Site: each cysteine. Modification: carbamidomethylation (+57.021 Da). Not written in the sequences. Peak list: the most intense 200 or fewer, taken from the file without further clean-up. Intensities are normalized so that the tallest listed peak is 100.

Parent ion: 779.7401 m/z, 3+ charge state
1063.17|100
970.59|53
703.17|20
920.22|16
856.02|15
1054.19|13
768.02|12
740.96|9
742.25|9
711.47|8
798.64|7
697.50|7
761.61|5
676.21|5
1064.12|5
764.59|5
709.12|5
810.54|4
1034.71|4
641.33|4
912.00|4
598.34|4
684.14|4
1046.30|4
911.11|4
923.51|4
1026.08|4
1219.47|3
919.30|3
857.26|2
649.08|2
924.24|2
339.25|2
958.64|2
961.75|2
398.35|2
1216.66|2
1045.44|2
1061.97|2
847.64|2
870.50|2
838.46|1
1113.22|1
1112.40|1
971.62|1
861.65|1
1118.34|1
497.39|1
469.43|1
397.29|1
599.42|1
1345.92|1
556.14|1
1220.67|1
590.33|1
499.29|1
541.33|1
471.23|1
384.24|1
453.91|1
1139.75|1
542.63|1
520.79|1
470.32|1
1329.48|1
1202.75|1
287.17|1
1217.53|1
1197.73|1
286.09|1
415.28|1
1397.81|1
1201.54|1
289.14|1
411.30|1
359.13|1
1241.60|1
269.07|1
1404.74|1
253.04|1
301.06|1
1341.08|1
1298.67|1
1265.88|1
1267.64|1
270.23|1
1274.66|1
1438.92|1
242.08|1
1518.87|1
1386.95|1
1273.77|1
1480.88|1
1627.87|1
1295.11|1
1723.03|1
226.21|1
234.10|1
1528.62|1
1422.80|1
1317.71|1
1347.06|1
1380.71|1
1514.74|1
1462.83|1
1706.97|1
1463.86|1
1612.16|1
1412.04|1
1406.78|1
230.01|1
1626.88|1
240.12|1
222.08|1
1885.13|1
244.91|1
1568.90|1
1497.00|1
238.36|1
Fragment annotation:
598.34 y5
711.47 y6 +L
810.54 y7 +V
676.21 y12^2
740.96 y13^2 +E
798.64 y14^2 +D
856.02 y15^2 +D
920.22 y16^2 +Q
970.59 y17^2 +T
1034.71 y18^2 +Q
1063.17 y19^2 +G
709.12 y19^3
764.59 b14^2
911.11 y16-H2O^2
1054.19 y19-H2O^2
703.17 y19-H2O^3
742.25 b7 or y20^3
599.42 y5 M+1
Peptide candidates:
1) LVGQTQDDEGNR(+10.01)GFVLTLQAR(+10.01) | very high
Modified residues: a heavy SILAC label on R12 and a heavy SILAC label on R21; Molecular formula: C86[13C]12H161N23[15N]8O34; Calculated mass: 2336.1988 Da; Backbone bonds with an ion: 11 of 20; Protein: Probable glycine dehydrogenase (decarboxylating) subunit 1 (gcvPA, P64217); Protein positions: 296-316; Taxon: Staphylococcus aureus; Precursor neutral mass: 2336.198 Da; Order taken from the database: L1-V2, G10-F14, T17-R21

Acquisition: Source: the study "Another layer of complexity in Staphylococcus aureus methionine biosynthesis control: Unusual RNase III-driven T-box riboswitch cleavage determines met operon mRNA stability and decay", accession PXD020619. Source organism: Staphylococcus aureus subsp. aureus str. Newman. Sample conditions: strain: Newman; material: cells; medium: chemically defined medium without methionine; treatment: methionine addition after methionine deprivation; dose: 10 mM methionine. The peptides come from proteins digested with trypsin. Low-resolution MS/MS; allow 0.5 m/z on fragment masses.